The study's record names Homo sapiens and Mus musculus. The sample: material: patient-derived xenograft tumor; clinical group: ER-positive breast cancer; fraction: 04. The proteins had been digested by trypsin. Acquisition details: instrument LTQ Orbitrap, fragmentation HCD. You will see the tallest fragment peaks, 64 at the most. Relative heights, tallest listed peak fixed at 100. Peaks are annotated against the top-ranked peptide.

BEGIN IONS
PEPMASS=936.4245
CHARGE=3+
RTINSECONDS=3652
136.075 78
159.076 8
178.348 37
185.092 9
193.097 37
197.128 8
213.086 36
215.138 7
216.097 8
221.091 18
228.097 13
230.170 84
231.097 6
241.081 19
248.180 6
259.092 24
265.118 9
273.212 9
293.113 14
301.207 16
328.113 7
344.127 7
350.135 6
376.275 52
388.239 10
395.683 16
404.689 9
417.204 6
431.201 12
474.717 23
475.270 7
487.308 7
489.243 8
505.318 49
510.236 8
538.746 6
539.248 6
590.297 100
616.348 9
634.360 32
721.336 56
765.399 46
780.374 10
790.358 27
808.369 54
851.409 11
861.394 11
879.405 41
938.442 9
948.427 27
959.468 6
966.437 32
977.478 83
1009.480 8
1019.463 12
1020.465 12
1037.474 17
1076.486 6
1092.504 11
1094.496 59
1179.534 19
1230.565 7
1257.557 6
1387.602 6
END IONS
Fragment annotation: y1 376.275, y2 505.318, y3 634.360, y4 765.399, y6 977.478, y6^2+ 489.243, y7 1092.504, y8 1179.534, b1 301.207, b2 388.239, b3 475.270, b4 590.297, b5 721.336, b6 808.369, b7 879.405, b8 966.437, b9 1037.474, b10 1094.496, b11 1257.557, y2-18 487.308, y3-18 616.348, y6-18 959.468, b6-18 790.358, b7-18 861.394, b8-18 948.427, b9-18 1019.463, b10-18 1076.486, a1 273.212, a6 780.374, a7 851.409, a8 938.442, a9 1009.480, int SA 159.076, int DP-28 185.092, int GY-28 193.097, int DP 213.086, int SAG 216.097, int GY 221.091, int EE-28 231.097, int EE-18 241.081, int EE 259.092, int YE-28 265.118, int YE 293.113, int DPD 328.113, int PDM 344.127, int GYE 350.135, Y immonium 136.075, whole tag 230.170, b9-18 isotope 1020.465
Hits: {"(tmt)-ASSDMSASAGYEEISDPDMEEK(tmt)": "very high, 99%"}
PTMs: a TMT 6/10/11-plex tag on the N-terminus and a TMT 6/10/11-plex tag on K22; Elemental formula: C110[13C]8H185N25[15N]2O47S2; Monoisotopic mass: 2806.2567 Da; Precursor mass error: -1.8 ppm; Backbone bonds with an ion: 18 of 21; Protein: SH3 and PX domain-containing protein 2B (SH3PXD2B, A1X283); Location: 498-519; Taxon: Homo sapiens; Precursor neutral mass: 2806.252 Da; Residues the ladder does not order: E12-I14, P17-D18